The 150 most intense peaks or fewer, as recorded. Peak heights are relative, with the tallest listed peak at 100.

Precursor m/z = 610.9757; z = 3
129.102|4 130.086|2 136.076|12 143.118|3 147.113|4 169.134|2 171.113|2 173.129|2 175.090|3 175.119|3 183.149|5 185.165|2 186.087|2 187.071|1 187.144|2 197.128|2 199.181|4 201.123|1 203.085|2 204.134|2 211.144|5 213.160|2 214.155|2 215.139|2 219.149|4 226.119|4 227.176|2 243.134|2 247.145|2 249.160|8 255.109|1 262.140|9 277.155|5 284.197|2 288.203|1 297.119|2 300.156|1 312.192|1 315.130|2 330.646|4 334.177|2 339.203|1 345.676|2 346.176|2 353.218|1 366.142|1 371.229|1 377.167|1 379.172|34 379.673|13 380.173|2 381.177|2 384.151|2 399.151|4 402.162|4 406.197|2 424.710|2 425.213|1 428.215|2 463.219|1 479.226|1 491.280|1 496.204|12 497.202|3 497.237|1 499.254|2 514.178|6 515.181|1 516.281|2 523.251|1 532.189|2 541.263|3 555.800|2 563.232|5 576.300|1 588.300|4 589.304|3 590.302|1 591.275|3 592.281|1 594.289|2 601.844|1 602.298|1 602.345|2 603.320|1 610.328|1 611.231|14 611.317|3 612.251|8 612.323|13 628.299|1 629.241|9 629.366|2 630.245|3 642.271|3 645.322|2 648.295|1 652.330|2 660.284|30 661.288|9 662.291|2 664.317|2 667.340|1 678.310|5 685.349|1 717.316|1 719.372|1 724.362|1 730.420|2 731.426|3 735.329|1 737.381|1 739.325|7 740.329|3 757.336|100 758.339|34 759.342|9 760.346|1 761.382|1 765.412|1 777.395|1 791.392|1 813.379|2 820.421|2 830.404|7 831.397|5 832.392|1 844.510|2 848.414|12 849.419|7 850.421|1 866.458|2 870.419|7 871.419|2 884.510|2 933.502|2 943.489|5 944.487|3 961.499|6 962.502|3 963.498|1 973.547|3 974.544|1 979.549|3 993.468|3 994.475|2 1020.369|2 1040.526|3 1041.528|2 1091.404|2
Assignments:
757.336  y7
379.172  y7++
758.339  y7 13C
660.284  y6
611.231  PPGEDD internal
379.673  y7++ 13C
496.204  PPGED internal
848.414  b8
136.076  imm. Y
262.140  y2
661.288  y6 13C
759.342  y7 13C2
249.160  a2
739.325  y7-H2O
830.404  b8-H2O
870.419  y8
849.419  b8 13C
514.178  PGEDD internal
961.499  b9
183.149  IP-CO internal
211.144  IP internal
678.310  b6
943.489  b9-H2O
563.232  y5
277.155  b2
147.113  y1
399.151  PGED internal
330.646  y6++
129.102  y1-H2O
402.162  EGQS internal
199.181  II-CO internal
1040.526  y10
143.118  IG-CO internal
944.487  b9-H2O 13C
591.275  b5
962.502  b9 13C
740.329  y7-H2O 13C
642.271  y6-H2O
406.197  b3
380.173  y7++ 13C2
381.177  PPGE internal
227.176  II internal
171.113  IG internal
933.502  a9
130.086  y1-NH3
297.119  EGQ-H2O internal
428.215  LEGQ internal
1041.528  y10 13C
662.291  y6 13C2
871.419  y8 13C
186.087  GQ internal
315.130  EGQ internal
284.197  IGI internal
243.134  LE internal
215.139  LE-CO internal
820.421  a8
173.129  SI-CO internal
377.167  y3
371.229  SIGI internal
760.346  y7 13C3
791.392  b7
187.071  EG internal
850.421  b8 13C2
463.219  b4
963.498  b9 13C2
515.181  PGEDD internal 13C
592.281  b5 13C
300.156  LEG internal
201.123  SI internal
Best match: YLEGQSIGIIPPGEDDK
Confidence in the match: 99%
Modified residues: none
Molecular formula: C81H127N19O29
Explained intensity: 71%
From protein: Ferredoxin--NADP reductase (petH, Q55318)
Position in protein: 169-185
Protein's organism: Synechocystis sp.
Precursor neutral mass: 1829.905 Da

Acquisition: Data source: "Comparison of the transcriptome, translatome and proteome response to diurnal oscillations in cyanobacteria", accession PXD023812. The sample was obtained from Synechocystis sp. PCC 6803 substr. GT-I. Protease for the digest: trypsin. The spectra come from Q Exactive HF, and fragmentation was by HCD.